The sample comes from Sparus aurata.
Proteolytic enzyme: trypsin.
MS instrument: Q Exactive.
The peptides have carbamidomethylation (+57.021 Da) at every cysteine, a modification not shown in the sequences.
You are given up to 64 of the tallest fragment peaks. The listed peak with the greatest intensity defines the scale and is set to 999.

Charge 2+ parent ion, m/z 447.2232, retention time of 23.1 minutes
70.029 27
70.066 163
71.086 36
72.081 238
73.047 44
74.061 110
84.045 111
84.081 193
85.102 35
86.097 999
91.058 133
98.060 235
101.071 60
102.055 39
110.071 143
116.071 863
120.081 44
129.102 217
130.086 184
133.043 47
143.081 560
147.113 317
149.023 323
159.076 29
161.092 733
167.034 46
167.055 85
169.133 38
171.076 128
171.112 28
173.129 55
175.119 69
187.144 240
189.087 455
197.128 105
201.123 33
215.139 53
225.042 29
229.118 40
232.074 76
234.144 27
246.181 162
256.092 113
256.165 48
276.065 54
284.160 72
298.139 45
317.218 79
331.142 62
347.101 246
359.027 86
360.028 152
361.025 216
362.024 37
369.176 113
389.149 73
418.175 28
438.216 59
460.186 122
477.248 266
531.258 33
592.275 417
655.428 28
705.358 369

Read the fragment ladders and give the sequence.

The precursor ion (m/z 447.2232, charge 2+) has a neutral mass of 892.432 Da.

y ions, from the C-terminus, starting at water plus a proton (19.018):
y1 147.113: +128.095 = K
y2 246.181: +99.068 = V
y3 317.218: +71.037 = A
y4 477.248: +160.030 = C(+57.02)
y5 592.275: +115.027 = D
y6 705.358: +113.083 = L/I
The gap from the last y ion to the whole peptide (MH+) is 188.08, which corresponds to a gap that could be G + M, or S + T

From these steps alone: [188.08 Da]LDCAVK. Read L as L or I.

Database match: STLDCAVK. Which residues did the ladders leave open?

188.08 = ST (calculated 188.080)
The whole peptide comes to 892.432 Da, against 892.432 measured.

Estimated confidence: very strong
Fragment ions: 72.081 V immonium, 74.061 T immonium, 84.081 K-NH3 immonium, 86.097 L/I immonium, 129.102 y1-H2O, 130.086 y1-NH3, 133.043 C(cam) immonium, 147.113 y1, 161.092 a2, 171.076 b2-H2O, 171.112 AV internal, 187.144 TL-CO internal, 189.087 b2, 197.128 TL-H2O internal, 201.123 LD-CO internal, 215.139 TL internal, 229.118 LD internal, 232.074 CA internal, 246.181 y2, 276.065 DC internal, 284.160 b3-H2O, 317.218 y3, 331.142 CAV internal, 347.101 DCA internal, 389.149 LDC internal, 438.216 precursor-H2O^2, 460.186 LDCA internal, 477.248 y4, 592.275 y5, 705.358 y6